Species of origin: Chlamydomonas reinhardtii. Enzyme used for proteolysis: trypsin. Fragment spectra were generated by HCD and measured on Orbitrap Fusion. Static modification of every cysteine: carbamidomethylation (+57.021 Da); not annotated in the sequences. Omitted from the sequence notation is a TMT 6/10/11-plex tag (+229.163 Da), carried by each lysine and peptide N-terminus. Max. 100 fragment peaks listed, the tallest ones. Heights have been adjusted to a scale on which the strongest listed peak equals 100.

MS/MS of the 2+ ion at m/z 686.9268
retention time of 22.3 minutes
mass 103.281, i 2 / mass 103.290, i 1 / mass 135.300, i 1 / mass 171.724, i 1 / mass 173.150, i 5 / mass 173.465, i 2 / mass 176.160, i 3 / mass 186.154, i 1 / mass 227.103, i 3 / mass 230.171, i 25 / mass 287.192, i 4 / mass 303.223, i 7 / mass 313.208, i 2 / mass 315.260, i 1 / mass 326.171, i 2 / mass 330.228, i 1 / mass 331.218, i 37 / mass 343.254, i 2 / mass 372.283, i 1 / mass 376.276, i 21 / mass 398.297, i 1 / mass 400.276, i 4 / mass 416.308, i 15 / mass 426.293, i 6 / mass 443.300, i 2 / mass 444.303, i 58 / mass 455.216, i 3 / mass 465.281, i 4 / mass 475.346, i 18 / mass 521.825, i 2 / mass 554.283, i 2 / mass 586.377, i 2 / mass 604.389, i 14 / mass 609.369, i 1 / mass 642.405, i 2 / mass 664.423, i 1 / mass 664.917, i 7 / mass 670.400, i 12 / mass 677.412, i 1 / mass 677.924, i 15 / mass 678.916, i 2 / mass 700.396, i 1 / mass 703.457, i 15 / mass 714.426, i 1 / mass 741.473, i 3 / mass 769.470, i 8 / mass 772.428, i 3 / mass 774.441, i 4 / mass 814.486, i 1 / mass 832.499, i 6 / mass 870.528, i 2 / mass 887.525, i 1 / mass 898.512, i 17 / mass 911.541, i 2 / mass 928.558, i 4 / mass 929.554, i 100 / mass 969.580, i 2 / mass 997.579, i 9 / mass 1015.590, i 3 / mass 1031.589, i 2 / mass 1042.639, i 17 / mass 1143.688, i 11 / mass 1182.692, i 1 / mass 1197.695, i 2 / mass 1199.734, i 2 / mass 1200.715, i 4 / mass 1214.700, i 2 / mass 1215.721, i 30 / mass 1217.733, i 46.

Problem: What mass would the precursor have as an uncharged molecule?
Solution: Evaluating 2 × (m/z − 1.00728) gives 1371.839 Da.

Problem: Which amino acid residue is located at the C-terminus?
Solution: Lysine (K).

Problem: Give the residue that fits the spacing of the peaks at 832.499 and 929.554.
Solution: Delta = 97.055; match: proline (P) (residue mass 97.053).

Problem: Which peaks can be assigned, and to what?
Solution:
376.276 → y1 +K
475.346 → y2 +V
604.389 → y3 +E
703.457 → y4 +V
832.499 → y5 +E
929.554 → y6 +P
465.281 → y6(2+)
1042.639 → y7 +L
521.825 → y7(2+)
331.218 → b1 +T
444.303 → b2 +L
670.400 → b4 +PE
769.470 → b5 +V
898.512 → b6 +E
997.579 → b7 +V
586.377 → y3-H2O
814.486 → y5-H2O
911.541 → y6-H2O
426.293 → b2-H2O
303.223 → a1
416.308 → a2
642.405 → a4
741.473 → a5
969.580 → a7
677.924 → precursor-H2O(2+)
227.103 → PE internal
326.171 → PEV internal
455.216 → PEVE internal
554.283 → PEVEV internal
230.171 → whole tag

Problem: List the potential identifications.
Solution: TLPEVEVK 99%

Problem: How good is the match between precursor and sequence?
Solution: Calculation gives m/z 686.9262, hence an error of +0.8 ppm.

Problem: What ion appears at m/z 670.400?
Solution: m/z 670.400: b4, the first 4 residues (TLPE), charge 1+.